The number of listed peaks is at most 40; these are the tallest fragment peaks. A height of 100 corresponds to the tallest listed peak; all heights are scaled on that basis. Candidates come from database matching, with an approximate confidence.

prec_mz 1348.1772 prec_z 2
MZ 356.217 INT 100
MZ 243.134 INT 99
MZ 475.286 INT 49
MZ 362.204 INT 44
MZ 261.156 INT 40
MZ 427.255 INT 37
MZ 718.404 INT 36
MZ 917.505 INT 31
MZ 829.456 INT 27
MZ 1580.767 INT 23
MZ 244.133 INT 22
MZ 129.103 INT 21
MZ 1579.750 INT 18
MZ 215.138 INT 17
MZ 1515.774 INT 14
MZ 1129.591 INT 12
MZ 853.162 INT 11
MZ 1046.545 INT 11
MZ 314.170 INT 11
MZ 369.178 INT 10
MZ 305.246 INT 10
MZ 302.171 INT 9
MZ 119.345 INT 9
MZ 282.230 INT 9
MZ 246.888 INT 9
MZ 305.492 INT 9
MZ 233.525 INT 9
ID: IELIASENFVSEAVM[Oxidation]EAQGSVLTNK
Confidence in the match: good, 90%
Other candidates: none
Mods: oxidation on M15 | Calculated monoisotopic mass: 2694.3422 Da | Bond coverage: 9 of 24 | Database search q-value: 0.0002 | Protein: Serine hydroxymethyltransferase (glyA, P39148)
Assigned peaks:
| m/z | ion |
|---|---|
| 261.16 | y2 +NK |
| 362.20 | y3 +T |
| 475.29 | y4 +L |
| 718.40 | y7 +GSV |
| 917.51 | y9 +AQ |
| 1046.55 | y10 +E |
| 1579.75 | y15 |
| 243.13 | b2 +IE |
| 356.22 | b3 +L |
| 129.10 | y1-H2O |
| 215.14 | a2 |
| 427.26 | int. ELIA |

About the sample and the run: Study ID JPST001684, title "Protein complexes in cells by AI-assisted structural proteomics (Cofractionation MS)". Origin (species): Bacillus subtilis subsp. subtilis str. 168. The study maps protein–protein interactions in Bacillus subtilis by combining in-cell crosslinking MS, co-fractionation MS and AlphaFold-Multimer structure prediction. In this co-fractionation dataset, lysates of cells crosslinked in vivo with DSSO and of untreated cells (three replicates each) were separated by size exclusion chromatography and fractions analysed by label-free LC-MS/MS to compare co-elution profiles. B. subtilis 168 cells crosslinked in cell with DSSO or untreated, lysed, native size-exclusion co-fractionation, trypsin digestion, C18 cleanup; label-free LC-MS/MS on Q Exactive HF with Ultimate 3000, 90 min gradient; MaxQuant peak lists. Recorded for this sample: strain: 168. Peptides were generated by digestion with trypsin.